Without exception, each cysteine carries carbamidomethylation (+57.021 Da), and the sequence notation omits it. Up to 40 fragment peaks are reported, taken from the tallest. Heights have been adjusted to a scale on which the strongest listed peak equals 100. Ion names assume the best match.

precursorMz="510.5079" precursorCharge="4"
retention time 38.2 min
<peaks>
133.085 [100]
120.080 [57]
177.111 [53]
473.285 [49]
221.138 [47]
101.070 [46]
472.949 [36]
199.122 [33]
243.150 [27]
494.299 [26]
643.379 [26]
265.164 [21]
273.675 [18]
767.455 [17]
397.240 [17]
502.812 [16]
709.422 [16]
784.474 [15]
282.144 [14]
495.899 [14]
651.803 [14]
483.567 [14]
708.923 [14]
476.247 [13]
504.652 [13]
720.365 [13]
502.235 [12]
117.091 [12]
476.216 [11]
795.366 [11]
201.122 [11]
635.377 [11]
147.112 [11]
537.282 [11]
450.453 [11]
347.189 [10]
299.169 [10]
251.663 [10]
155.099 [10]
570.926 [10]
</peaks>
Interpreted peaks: 101.070 (imm Q), 120.080 (imm F), 147.112 (y(1)), 243.150 (b(2)-H2O), 476.247 (b(4)), 502.235 (y(9)-H2O 2+), 651.803 (y(12)-NH3 2+), 720.365 (b(6))
Candidates:
1. FLSQPFQVAEVFTGHM(ox)GK (possible, 60%)
2. anything else (possible, 40%)

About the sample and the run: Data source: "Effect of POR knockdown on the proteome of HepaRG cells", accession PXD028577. organism=Homo sapiens. Conditions of this sample: strain: HepaRG; material: differentiated HepaRG cells. The protease used was trypsin. Measurements were performed with 6550 iFunnel Q-TOF LC/MS as the instrument.